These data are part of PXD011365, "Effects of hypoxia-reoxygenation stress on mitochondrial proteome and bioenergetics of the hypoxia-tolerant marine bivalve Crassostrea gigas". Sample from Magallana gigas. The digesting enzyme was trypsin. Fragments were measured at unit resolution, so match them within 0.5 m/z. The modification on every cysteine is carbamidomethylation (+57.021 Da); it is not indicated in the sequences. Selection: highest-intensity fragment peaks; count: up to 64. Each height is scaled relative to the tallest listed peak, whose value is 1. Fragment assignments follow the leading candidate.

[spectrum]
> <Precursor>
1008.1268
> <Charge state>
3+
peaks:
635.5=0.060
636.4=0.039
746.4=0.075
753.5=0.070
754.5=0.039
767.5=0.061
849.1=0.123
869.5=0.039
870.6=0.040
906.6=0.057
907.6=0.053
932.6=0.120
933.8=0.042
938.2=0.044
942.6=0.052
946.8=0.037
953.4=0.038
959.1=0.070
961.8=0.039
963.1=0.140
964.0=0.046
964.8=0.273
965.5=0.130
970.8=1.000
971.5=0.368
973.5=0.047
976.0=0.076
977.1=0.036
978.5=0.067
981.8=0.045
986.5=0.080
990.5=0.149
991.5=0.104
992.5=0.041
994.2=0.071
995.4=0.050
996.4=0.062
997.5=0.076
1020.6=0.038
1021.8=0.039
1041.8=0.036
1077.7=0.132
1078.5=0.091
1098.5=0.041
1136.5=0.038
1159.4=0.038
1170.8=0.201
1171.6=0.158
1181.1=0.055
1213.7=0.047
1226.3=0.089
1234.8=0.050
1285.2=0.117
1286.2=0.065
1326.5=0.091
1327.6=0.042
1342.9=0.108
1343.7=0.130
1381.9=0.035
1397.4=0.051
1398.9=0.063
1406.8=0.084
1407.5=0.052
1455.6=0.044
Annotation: [(753.5, "y7"), (767.5, "y13^2"), (849.1, "y14^2 +Y"), (906.6, "y15^2 +D"), (963.1, "y16^2 +I"), (1020.6, "y17^2 +D"), (1077.7, "y18^2 +N"), (1170.8, "y19^2 +W"), (1285.2, "y21^2 +TQ"), (1342.9, "y22^2 +D"), (1406.8, "y23^2 +Q"), (970.8, "y24^3 +P"), (869.5, "b7"), (1098.5, "b9 +ND"), (1326.5, "b11 +ID"), (932.6, "b15^2"), (754.5, "y7 13C"), (1327.6, "b11 13C")]
Putative IDs:
- IPQDTQWNDIDYMDQYKDFTIGTSK	99%
Formula: C134H196N32O46S; Calculated mass: 3021.3702 Da; Matched intensity: 42%; Bonds covered: 13 of 24; Neutral mass: 3021.359 Da; Order taken from the database: T5-Q6, M13-Q15, Y16-D18, F19-K25